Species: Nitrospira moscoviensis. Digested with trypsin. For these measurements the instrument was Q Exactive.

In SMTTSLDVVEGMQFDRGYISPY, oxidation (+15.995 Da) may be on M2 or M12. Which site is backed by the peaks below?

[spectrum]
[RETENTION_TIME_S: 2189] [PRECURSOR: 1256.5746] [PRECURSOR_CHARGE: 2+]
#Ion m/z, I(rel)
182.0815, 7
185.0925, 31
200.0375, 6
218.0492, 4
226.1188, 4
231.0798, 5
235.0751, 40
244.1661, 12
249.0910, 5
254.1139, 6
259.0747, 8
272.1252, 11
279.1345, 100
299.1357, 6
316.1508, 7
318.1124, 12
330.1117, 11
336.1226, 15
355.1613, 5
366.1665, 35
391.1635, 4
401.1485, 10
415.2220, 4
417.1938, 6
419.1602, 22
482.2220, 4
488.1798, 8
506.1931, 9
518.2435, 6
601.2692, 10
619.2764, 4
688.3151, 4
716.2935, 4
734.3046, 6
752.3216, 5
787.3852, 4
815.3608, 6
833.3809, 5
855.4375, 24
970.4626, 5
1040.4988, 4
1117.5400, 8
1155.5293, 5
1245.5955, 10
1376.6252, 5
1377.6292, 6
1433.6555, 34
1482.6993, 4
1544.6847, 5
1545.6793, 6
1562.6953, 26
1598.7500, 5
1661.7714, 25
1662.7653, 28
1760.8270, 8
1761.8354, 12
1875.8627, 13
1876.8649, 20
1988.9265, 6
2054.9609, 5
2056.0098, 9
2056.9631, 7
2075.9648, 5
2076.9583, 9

The location is M2: SM[Oxidation]TTSLDVVEGMQFDRGYISPY. On the basis of b(2) at 235.0751, y(12) at 1433.6555 and y(13) at 1562.6953, the site that fits is M2, not M12.

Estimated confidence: secure
Fragment assignments: 182.0815 (y(1)), 185.0925 (internal SP), 231.0798 (internal M[Oxidation]T-H2O), 235.0751 (b(2)), 249.0910 (internal M[Oxidation]T), 272.1252 (b(3)-CH4SO), 279.1345 (y(2)), 316.1508 (internal SLD), 318.1124 (b(3)-H2O), 336.1226 (b(3)), 366.1665 (y(3)), 391.1635 (internal QFD), 415.2220 (internal SLDV), 419.1602 (b(4)-H2O), 506.1931 (b(5)-H2O), 619.2764 (b(6)-H2O), 688.3151 (b(7)-CH4SO), 734.3046 (b(7)-H2O), 752.3216 (b(7)), 787.3852 (b(8)-CH4SO), 833.3809 (b(8)-H2O), 855.4375 (y(7)), 970.4626 (y(8)), 1117.5400 (y(9)), 1245.5955 (y(10)), 1376.6252 (y(11)), 1377.6292 (y(11) isotope), 1433.6555 (y(12)), 1544.6847 (y(13)-H2O), 1545.6793 (y(13)-NH3), 1562.6953 (y(13)), 1661.7714 (y(14)), 1662.7653 (y(14) isotope), 1760.8270 (y(15)), 1761.8354 (y(15) isotope), 1875.8627 (y(16)), 1876.8649 (y(16) isotope), 1988.9265 (y(17)), 2075.9648 (y(18)), 2076.9583 (y(18) isotope)